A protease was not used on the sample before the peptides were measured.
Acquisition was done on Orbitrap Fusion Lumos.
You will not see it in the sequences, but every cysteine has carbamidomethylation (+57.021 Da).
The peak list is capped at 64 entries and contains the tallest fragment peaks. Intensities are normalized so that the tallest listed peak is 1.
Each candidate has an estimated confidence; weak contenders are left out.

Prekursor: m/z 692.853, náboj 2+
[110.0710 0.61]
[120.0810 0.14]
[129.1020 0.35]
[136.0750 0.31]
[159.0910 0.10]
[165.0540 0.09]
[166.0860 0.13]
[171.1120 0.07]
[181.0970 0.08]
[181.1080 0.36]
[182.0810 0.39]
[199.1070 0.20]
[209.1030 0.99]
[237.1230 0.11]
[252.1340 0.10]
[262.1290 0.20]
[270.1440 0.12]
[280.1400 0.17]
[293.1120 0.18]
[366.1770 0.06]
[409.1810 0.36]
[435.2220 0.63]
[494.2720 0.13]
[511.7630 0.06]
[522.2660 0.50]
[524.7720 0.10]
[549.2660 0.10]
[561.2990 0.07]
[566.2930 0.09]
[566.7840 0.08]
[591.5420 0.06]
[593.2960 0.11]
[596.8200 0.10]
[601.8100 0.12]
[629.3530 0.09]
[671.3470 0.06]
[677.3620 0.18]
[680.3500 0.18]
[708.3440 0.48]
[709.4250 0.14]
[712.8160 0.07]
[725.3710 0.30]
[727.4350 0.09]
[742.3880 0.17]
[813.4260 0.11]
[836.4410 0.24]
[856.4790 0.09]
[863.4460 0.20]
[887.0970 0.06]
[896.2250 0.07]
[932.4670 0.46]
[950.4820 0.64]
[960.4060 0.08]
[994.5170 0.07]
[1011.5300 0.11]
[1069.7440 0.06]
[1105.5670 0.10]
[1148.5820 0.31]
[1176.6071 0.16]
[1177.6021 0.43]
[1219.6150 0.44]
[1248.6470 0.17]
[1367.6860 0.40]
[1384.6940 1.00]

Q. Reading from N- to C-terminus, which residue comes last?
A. Phenylalanine (F).

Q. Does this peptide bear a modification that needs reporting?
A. Nope.

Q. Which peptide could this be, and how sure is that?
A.
- HAAELWKNPTAF	99%

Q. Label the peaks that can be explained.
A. 110.0710 -> immonium H; 120.0810 -> immonium F; 159.0910 -> immonium W; 166.0860 -> y1; 171.1120 -> internal PT-CO; 181.0970 -> internal PT-H2O; 181.1080 -> a2; 199.1070 -> internal PT; 209.1030 -> b2; 237.1230 -> y2; 252.1340 -> internal PTA-H2O; 262.1290 -> b3-H2O; 270.1440 -> internal PTA; 280.1400 -> b3; 409.1810 -> b4; 435.2220 -> y4; 494.2720 -> a5; 522.2660 -> b5; 549.2660 -> y5; 677.3620 -> y6; 680.3500 -> a6; 708.3440 -> b6; 836.4410 -> b7; 863.4460 -> y7; 932.4670 -> b8-H2O; 950.4820 -> b8; 1105.5670 -> y9; 1148.5820 -> b10; 1176.6071 -> y10; 1219.6150 -> b11; 1384.6940 -> p